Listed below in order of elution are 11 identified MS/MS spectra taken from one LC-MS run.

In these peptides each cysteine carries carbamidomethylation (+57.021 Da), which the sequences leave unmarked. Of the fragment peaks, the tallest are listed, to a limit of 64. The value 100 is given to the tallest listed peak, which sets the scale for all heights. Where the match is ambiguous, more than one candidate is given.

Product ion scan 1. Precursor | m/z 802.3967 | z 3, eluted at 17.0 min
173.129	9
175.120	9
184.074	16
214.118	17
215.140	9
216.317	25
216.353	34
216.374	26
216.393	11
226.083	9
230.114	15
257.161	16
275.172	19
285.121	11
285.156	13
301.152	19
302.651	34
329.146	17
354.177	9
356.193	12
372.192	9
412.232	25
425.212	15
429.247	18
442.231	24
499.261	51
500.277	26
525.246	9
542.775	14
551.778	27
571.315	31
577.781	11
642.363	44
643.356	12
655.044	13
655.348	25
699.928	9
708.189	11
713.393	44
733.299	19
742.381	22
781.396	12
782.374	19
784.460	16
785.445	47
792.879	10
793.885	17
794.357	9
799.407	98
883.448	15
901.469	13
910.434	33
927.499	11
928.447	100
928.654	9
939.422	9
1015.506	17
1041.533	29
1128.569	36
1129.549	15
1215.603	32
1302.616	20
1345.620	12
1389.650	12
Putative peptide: KSAAAAAAASTNSSSSIEGSGVSHQK picked at isotope +1 (almost certain, 99%)
Interpreted peaks: y2 = 275.172, y3 = 412.232, y4 = 499.261, y6 = 655.348, y7 = 742.381, y8 = 799.407, y9 = 928.447, y10 = 1041.533, y11 = 1128.569, y12 = 1215.603, y13 = 1302.616, y14 = 1389.650, b5 = 429.247, b6 = 500.277, b7 = 571.315, b8 = 642.363, b9 = 713.393, b11 = 901.469, b12 = 1015.506, b13++ = 551.778, b25++ = 1129.549, y2-H2O = 257.161, y8-H2O = 781.396, y8-NH3 = 782.374, y9-H2O = 910.434, y16-H2O++ = 793.885, y16-NH3++ = 794.357, b11-H2O = 883.448, b11-H2O++ = 442.231, b13-H2O++ = 542.775, b16-H2O = 1345.620, internal-AAA = 214.118, internal-SAA = 230.114, internal-AAAA = 285.156, internal-SAAA = 301.152

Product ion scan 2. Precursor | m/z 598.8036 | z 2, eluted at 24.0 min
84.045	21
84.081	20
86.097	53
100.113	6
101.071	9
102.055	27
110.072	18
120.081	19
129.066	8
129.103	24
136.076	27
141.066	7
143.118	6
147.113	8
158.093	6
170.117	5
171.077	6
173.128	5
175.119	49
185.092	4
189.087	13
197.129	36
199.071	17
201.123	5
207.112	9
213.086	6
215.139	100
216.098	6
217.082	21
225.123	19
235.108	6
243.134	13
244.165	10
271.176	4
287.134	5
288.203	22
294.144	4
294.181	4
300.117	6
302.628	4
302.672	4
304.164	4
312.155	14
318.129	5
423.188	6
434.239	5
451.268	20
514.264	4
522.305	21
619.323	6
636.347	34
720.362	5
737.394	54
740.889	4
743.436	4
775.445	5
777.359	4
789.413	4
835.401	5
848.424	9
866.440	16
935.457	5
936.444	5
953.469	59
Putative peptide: ELSETNAYLR picked at isotope +1 (almost certain, 99%)
Interpreted peaks: y1 = 175.119, y2 = 288.203, y3 = 451.268, y4 = 522.305, y5 = 636.347, y6 = 737.394, y7 = 866.440, y8 = 953.469, b2 = 243.134, y1-NH3 = 158.093, y2-NH3 = 271.176, y3-NH3 = 434.239, y5-NH3 = 619.323, y6-NH3 = 720.362, y7-H2O = 848.424, y8-H2O = 935.457, y8-NH3 = 936.444, b2-H2O = 225.123, b3-H2O = 312.155, a1 = 102.055, a2 = 215.139, internal-LS-CO = 173.128, internal-SE-CO = 189.087, internal-SE-H2O = 199.071, internal-LS = 201.123, internal-AY-CO = 207.112, internal-TN = 216.098, internal-SE = 217.082, internal-AY = 235.108, internal-TNA = 287.134, internal-SET-H2O = 300.117, internal-SET = 318.129, E-H2O immonium = 84.045, L/I immonium = 86.097, Y immonium = 136.076

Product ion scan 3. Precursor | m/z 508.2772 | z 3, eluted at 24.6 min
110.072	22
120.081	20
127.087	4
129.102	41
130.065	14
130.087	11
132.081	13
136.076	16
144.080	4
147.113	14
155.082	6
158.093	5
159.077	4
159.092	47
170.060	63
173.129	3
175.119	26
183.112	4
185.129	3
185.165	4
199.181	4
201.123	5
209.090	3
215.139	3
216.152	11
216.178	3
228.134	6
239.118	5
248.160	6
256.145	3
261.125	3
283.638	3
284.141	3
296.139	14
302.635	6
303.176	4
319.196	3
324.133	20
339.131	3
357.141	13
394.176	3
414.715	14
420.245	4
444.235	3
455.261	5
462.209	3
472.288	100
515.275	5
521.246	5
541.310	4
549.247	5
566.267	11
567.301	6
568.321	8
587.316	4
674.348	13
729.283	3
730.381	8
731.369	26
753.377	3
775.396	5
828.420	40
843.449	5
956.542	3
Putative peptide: NKDAHILYFTATK picked at isotope +1 (highly likely, 90%)
Interpreted peaks: y1 = 147.113, y2 = 248.160, y3 = 319.196, y4 = 420.245, y6 = 730.381, y8 = 956.542, b5 = 566.267, b5++ = 283.638, y1-H2O = 129.102, y1-NH3 = 130.087, b5-NH3 = 549.247, H immonium = 110.072, F immonium = 120.081, Y immonium = 136.076, b5++ isotope = 284.141

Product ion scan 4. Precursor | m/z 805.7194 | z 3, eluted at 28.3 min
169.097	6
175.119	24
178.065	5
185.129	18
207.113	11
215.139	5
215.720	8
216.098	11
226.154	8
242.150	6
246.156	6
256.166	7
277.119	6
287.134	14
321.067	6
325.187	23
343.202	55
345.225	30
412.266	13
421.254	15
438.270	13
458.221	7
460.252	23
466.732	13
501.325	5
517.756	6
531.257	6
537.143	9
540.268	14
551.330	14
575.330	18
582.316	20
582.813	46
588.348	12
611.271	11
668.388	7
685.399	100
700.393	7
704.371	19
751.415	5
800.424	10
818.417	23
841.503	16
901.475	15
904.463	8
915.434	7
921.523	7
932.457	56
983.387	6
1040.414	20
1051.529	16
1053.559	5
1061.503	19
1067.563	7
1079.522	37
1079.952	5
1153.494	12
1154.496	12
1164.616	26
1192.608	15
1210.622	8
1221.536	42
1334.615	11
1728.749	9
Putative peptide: RLAAYENNFICCTDPKDVAR picked at isotope +2 (almost certain, 99%)
Interpreted peaks: y1 = 175.119, y2 = 246.156, y3 = 345.225, y4 = 460.252, y5 = 588.348, y6 = 685.399, y6++ = 343.202, y7 = 800.424, y8 = 901.475, y9 = 1061.503, y9++ = 531.257, y10 = 1221.536, y10++ = 611.271, y11 = 1334.615, b4 = 412.266, b5 = 575.330, b6 = 704.371, b7 = 818.417, b8 = 932.457, b8++ = 466.732, b9 = 1079.522, b9++ = 540.268, b10 = 1192.608, b14 = 1728.749, b8-NH3 = 915.434, b8-NH3++ = 458.221, a8 = 904.463, a9 = 1051.529, a10 = 1164.616, internal-LA = 185.129, internal-PK = 226.154, internal-LAA = 256.166, internal-CC = 321.067, internal-CCTD = 537.143

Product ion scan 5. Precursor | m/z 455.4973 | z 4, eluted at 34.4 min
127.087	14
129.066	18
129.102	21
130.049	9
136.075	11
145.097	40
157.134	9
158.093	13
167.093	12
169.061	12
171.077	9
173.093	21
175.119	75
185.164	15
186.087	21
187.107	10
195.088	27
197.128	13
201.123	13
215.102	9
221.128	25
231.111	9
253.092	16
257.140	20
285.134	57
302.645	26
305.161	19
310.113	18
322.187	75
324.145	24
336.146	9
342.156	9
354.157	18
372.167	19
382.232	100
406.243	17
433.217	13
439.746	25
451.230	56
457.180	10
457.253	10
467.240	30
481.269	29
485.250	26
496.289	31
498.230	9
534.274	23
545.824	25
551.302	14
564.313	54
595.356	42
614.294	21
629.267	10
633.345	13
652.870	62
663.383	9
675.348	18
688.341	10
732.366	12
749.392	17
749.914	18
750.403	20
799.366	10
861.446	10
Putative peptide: ATFGHDVVIDLVGYRR picked at isotope +1 (almost certain, 99%)
Interpreted peaks: y1 = 175.119, y4 = 551.302, y6++ = 382.232, y7++ = 439.746, y8++ = 496.289, y9++ = 545.824, y10++ = 595.356, y11++ = 652.870, y12+++ = 481.269, y13++ = 749.914, b2 = 173.093, b6 = 629.267, y1-NH3 = 158.093, y4-NH3 = 534.274, y5-NH3 = 633.345, a2 = 145.097, internal-GHD = 310.113, internal-FGH = 342.156, internal-HDVV = 451.230, internal-FGHD = 457.180, Y immonium = 136.075

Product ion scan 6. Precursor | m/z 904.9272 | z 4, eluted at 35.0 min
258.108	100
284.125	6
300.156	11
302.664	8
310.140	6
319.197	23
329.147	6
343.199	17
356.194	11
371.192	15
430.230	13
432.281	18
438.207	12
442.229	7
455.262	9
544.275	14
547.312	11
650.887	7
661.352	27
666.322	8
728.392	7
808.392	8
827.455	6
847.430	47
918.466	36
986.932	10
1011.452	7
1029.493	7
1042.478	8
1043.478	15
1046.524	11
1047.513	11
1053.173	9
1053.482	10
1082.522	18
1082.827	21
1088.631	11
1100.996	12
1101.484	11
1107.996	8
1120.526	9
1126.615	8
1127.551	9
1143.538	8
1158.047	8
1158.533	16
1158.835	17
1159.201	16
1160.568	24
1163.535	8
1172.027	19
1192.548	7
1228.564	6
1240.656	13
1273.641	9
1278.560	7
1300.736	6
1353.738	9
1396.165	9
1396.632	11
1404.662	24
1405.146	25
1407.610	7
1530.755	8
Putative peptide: AADLAQTHPQEAEGICQHQEQINQAWNDLTAK picked at isotope +1 (almost certain, 99%)
Interpreted peaks: y3 = 319.197, y4 = 432.281, y5 = 547.312, y6 = 661.352, y7 = 847.430, y8 = 918.466, y9 = 1046.524, y10 = 1160.568, y11 = 1273.641, y13 = 1530.755, y17++ = 1042.478, y24++ = 1404.662, y30+++ = 1158.533, b3 = 258.108, b4 = 371.192, b5 = 442.229, b8 = 808.392, b19++ = 1043.478, b20++ = 1107.996, b21++ = 1172.027, b22++ = 1228.564, y9-NH3 = 1029.493, y10-NH3 = 1143.538, a4 = 343.199, internal-ADL = 300.156, internal-QEA = 329.147, internal-QIN = 356.194, internal-AQTH = 438.207

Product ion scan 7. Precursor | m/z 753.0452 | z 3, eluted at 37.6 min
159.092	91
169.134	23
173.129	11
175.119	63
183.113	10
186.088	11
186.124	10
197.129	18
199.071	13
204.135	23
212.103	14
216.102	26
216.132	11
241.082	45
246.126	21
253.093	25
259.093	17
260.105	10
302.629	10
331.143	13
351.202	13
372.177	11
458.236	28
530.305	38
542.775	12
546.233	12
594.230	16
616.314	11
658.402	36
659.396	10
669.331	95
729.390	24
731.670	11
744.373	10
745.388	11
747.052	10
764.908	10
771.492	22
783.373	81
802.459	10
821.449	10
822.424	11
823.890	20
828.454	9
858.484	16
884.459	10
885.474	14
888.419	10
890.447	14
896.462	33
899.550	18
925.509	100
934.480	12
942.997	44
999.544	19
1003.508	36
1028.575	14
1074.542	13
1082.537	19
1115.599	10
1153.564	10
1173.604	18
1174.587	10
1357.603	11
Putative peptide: VCDKLQSGITAWLNPNPADR picked at isotope +2 (almost certain, 99%)
Interpreted peaks: y1 = 175.119, y4 = 458.236, y6 = 669.331, y7 = 783.373, y8 = 896.462, y9 = 1082.537, y10 = 1153.564, b2 = 260.105, b5 = 616.314, b6 = 744.373, b8 = 888.419, b11 = 1173.604, b10-H2O++ = 542.775, b16-H2O++ = 890.447, W immonium = 159.092

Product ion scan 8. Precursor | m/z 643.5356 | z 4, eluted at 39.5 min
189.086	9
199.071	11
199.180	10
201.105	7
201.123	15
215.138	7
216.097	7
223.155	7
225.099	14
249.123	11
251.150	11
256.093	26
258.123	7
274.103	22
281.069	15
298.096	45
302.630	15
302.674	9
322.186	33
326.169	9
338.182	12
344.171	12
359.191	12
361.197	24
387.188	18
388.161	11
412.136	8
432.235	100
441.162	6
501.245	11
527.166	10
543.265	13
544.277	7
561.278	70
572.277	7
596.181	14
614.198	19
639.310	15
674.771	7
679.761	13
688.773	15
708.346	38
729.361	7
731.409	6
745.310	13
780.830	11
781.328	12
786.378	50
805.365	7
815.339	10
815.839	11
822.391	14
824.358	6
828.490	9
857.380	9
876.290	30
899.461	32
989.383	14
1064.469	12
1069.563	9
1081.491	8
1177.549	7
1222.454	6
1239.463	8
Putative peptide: CHNDSFDIYSHLASTNFEAWR picked at isotope +1 (almost certain, 99%)
Interpreted peaks: y2 = 361.197, y3 = 432.235, y4 = 561.278, y5 = 708.346, y6 = 822.391, b2 = 298.096, b3 = 412.136, b4 = 527.166, b5 = 614.198, b7 = 876.290, b8 = 989.383, b10 = 1239.463, b11++ = 688.773, b12++ = 745.310, b13++ = 780.830, y2-NH3 = 344.171, y4-H2O = 543.265, y6-NH3 = 805.365, y9-NH3 = 1064.469, y10-NH3 = 1177.549, b5-H2O = 596.181, b10-NH3 = 1222.454, b11-H2O++ = 679.761, b14-H2O++ = 815.339, b14-NH3++ = 815.839, p+++ = 857.380, internal-ST = 189.086, internal-TN = 216.097, internal-HL-CO = 223.155, internal-SH = 225.099, internal-HL = 251.150, internal-AW = 258.123, internal-HLA = 322.186, internal-SHL = 338.182, internal-YSH = 388.161, internal-IYSH = 501.245, b13++ isotope = 781.328

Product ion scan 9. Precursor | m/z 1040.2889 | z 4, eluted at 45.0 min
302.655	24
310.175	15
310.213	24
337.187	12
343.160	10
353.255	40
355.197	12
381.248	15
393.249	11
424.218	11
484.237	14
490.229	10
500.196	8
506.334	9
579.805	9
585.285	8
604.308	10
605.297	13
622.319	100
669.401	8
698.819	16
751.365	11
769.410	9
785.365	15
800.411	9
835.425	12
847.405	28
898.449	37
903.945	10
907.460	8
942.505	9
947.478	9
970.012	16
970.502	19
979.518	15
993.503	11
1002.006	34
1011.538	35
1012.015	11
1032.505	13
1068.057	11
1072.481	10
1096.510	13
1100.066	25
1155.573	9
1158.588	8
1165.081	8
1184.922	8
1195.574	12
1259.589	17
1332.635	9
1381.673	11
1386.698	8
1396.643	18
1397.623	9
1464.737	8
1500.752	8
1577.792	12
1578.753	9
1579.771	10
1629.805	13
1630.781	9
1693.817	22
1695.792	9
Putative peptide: LPGISETAEIFAGVDVTKEPVPVLPTVHYNM[Oxidation]GGVPTNYK picked at isotope +2 (highly likely, 90%)
Interpreted peaks: y2 = 310.175, y3 = 424.218, y5 = 622.319, y8 = 835.425, y10 = 1096.510, y11 = 1259.589, y12 = 1396.643, y12++ = 698.819, y15 = 1693.817, y15++ = 847.405, y16++ = 903.945, y18++ = 1002.006, y20++ = 1100.066, b4 = 381.248, b8 = 769.410, b9 = 898.449, b10 = 1011.538, b11 = 1158.588, b15 = 1500.752, b19++ = 979.518, y5-H2O = 604.308, y5-NH3 = 605.297, y5-H2O++ = 302.655, y10-CH4SO = 1032.505, y11-CH4SO = 1195.574, y12-CH4SO = 1332.635, y14-H2O = 1578.753, y15-CH4SO = 1629.805, y18-CH4SO++ = 970.012, y18-NH3++ = 993.503, y21-H2O++ = 1155.573, b19-H2O++ = 970.502, a4 = 353.255, internal-PVL = 310.213, internal-KEP-H2O = 337.187, internal-AGVD = 343.160, internal-KEP = 355.197, internal-PVPV = 393.249, internal-PGISE = 484.237, internal-PVPVL = 506.334, internal-PGISET = 585.285

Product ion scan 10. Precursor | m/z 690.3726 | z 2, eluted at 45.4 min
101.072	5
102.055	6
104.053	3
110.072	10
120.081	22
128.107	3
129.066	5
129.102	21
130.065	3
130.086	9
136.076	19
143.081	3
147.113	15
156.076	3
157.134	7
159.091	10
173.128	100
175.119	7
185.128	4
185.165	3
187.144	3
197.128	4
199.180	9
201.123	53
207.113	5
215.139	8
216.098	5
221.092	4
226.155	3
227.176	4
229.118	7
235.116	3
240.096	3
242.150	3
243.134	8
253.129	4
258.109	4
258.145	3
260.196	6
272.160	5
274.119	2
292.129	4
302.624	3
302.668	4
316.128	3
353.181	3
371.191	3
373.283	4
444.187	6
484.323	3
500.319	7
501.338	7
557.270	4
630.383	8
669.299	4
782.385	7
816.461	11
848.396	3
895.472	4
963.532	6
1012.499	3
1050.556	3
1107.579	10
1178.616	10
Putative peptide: SLAGSFWEQLIK picked at isotope +1 (almost certain, 99%)
Interpreted peaks: y1 = 147.113, y2 = 260.196, y3 = 373.283, y4 = 501.338, y5 = 630.383, y6 = 816.461, y7 = 963.532, y8 = 1050.556, y9 = 1107.579, y10 = 1178.616, b2 = 201.123, b3 = 272.160, y1-H2O = 129.102, y1-NH3 = 130.086, a2 = 173.128, internal-AG = 129.066, internal-LA-CO = 157.134, internal-LA = 185.128, internal-LI-CO = 199.180, internal-AGS = 216.098, internal-LI = 227.176, internal-EQ-H2O = 240.096, internal-QL = 242.150, internal-EQ = 258.109, internal-GSF-H2O = 274.119, internal-GSF = 292.129, internal-WE = 316.128, internal-EQL-H2O = 353.181, internal-EQL = 371.191, internal-WEQ = 444.187, internal-WEQL = 557.270, Q immonium = 101.072, E immonium = 102.055, F immonium = 120.081, W immonium = 159.091

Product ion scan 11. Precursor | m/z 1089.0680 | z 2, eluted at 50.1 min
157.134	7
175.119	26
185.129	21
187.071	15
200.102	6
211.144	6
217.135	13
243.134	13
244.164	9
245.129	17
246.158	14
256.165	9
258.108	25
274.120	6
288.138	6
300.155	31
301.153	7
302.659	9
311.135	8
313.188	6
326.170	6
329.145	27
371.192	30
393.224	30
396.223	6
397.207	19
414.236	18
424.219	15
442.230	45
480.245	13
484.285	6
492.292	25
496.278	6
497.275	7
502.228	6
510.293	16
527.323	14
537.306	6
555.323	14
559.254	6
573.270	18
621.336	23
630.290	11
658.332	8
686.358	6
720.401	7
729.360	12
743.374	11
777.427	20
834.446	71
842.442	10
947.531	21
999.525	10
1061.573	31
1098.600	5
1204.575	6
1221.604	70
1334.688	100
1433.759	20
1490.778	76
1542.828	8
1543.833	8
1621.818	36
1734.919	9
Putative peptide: IAAGELMGVLCNLGGVEVFAR picked at isotope +1 (almost certain, 99%)
Interpreted peaks: y1 = 175.119, y2 = 246.158, y3 = 393.224, y4 = 492.292, y5 = 621.336, y6 = 720.401, y7 = 777.427, y8 = 834.446, y9 = 947.531, y10 = 1061.573, y11 = 1221.604, y12 = 1334.688, y13 = 1433.759, y14 = 1490.778, y15 = 1621.818, b2 = 185.129, b3 = 256.165, b4 = 313.188, b5 = 442.230, b7 = 686.358, b8 = 743.374, b9 = 842.442, y11-NH3 = 1204.575, b5-H2O = 424.219, b6-H2O = 537.306, a2 = 157.134, a5 = 414.236, internal-GE = 187.071, internal-AAG = 200.102, internal-EL = 243.134, internal-LM = 245.129, internal-AGE = 258.108, internal-LC = 274.120, internal-MGV = 288.138, internal-GEL = 300.155, internal-AAGE = 329.145, internal-AGEL = 371.192

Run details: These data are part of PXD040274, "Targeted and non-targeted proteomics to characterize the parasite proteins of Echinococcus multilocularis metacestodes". The material is from Echinococcus multilocularis. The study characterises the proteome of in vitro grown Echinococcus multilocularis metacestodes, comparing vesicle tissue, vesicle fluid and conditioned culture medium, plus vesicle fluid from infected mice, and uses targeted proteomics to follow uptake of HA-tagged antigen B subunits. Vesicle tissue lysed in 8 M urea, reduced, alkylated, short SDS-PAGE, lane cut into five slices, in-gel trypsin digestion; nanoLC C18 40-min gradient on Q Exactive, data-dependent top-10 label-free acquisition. The peptides come from proteins digested with trypsin. These are HCD spectra.